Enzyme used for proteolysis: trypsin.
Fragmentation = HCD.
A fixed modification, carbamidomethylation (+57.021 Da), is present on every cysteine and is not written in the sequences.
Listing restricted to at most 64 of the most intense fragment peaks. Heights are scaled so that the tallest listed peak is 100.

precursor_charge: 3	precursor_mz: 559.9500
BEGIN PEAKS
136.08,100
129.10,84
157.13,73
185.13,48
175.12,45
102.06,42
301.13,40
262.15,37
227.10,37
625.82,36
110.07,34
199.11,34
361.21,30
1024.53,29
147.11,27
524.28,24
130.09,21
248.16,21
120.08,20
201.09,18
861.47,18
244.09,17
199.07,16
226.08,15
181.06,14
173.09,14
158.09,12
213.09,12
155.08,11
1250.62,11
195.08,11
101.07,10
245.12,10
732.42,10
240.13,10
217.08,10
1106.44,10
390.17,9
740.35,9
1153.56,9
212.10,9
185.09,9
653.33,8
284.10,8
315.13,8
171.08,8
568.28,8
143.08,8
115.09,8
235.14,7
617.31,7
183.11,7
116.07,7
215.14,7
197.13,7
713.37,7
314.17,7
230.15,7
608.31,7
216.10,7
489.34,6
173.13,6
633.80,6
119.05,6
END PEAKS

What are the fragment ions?
136.08 imm. Y, 129.10 y1-H2O+, 157.13 a2+, 185.13 b2+, 102.06 imm. E, 625.82 y10++, 1024.53 y8+, 147.11 y1+, 130.09 y1-NH3+, 248.16 y2+, 861.47 y7+, 1250.62 y10+, 390.17 int(PEY), 315.13 int(AEN), 568.28 y9-H2O++, 116.07 y2-NH3++, 314.17 b3+, 230.15 y2-H2O+, 489.34 y4+

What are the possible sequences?
LAENPEYENEKLTK - 99%